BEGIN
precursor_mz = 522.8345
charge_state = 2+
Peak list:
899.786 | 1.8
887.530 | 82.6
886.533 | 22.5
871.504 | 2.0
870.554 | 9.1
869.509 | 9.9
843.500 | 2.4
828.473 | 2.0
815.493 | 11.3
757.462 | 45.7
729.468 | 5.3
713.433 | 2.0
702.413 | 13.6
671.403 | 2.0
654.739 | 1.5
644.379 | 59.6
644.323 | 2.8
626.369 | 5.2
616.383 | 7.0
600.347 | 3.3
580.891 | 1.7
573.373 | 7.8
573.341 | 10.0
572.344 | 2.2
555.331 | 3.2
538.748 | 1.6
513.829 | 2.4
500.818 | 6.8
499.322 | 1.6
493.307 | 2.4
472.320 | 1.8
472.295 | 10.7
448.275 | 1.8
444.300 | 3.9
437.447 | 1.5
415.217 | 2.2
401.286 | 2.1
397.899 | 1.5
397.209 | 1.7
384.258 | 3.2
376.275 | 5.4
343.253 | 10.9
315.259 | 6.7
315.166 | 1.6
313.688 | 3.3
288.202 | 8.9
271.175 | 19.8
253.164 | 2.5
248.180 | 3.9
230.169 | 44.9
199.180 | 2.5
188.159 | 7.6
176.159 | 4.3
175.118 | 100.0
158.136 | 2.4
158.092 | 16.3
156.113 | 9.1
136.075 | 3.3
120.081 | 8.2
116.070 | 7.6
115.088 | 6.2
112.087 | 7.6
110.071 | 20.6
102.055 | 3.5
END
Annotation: 175.12 -> y1 +R, 288.20 -> y2 +L, 401.29 -> y3 +I, 472.32 -> y4 +A, 573.37 -> y5 +T, 702.41 -> y6 +E, 343.25 -> b1 +(+229.16)-L, 472.30 -> b2 +E, 573.34 -> b3 +T, 644.38 -> b4 +A, 757.46 -> b5 +I, 870.55 -> b6 +L, 158.09 -> y1-NH3, 271.18 -> y2-NH3, 384.26 -> y3-NH3, 555.33 -> b3-H2O, 626.37 -> b4-H2O, 315.26 -> a1, 444.30 -> a2, 616.38 -> a4, 729.47 -> a5, 513.83 -> precursor-H2O++, 415.22 -> int. ETAI, 102.06 -> immonium E, 112.09 -> immonium R-NH3, 230.17 -> tag ion
Possible identities:
1. (+229.16)-LETAILR (confidence 99%)
Error: +0.3 ppm
Explained intensity: 61%
Bonds covered: 6 of 6
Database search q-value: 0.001
Protein match: Uncharacterized protein (NEMVEDRAFT_v1g209966, A7SC20)
Protein's organism: Nematostella vectensis
Precursor neutral mass: 1043.654 Da

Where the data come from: The sample derives from Nematostella vectensis. Experimental condition: material: decellularized mesoglea (extracellular matrix). enzyme=trypsin. Instrument for these spectra: Q Exactive.